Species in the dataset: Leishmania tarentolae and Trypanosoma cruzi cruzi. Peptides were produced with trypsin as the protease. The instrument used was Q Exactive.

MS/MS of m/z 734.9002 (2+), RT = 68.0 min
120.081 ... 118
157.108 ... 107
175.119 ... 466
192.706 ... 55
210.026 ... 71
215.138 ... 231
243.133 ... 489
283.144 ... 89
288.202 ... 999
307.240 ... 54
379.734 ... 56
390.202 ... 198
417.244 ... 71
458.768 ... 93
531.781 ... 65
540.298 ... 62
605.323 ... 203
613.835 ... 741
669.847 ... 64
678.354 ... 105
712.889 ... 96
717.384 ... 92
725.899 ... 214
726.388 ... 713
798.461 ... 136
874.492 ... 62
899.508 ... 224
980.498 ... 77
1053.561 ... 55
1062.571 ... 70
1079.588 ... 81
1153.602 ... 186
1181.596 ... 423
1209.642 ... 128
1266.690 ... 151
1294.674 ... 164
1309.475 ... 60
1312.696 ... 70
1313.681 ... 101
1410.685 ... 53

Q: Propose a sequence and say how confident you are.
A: IEFYTGGKRELR
Certainty: 0.99
Close rivals: n/a

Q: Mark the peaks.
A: 175.119 -> y1 +R | 288.202 -> y2 +L | 417.244 -> y3 +E | 379.734 -> y6^2 +GKR | 458.768 -> y8^2 +TG | 1079.588 -> y9 +Y | 540.298 -> y9^2 | 613.835 -> y10^2 +F | 678.354 -> y11^2 +E | 243.133 -> b2 +IE | 390.202 -> b3 +F | 1181.596 -> b10 | 1294.674 -> b11 +L | 157.108 -> y1-18 | 798.461 -> y7-17 | 899.508 -> y8-17 | 1062.571 -> y9-17 | 531.781 -> y9-17^2 | 1209.642 -> y10-17 | 605.323 -> y10-17^2 | 669.847 -> y11-17^2 | 215.138 -> a2 | 1153.602 -> a10 | 725.899 -> prec-18^2 | 726.388 -> prec-17^2 | 120.081 -> immonium F

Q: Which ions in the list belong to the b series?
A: b2, b3, b10 and b11.

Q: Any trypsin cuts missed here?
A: missed=2; after K8 and R9.

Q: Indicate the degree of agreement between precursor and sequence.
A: The error is +1.7 ppm, given a calculated m/z of 734.8990.

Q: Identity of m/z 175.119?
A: m/z 175.119, ion y1, the last residue (R), charge 1+.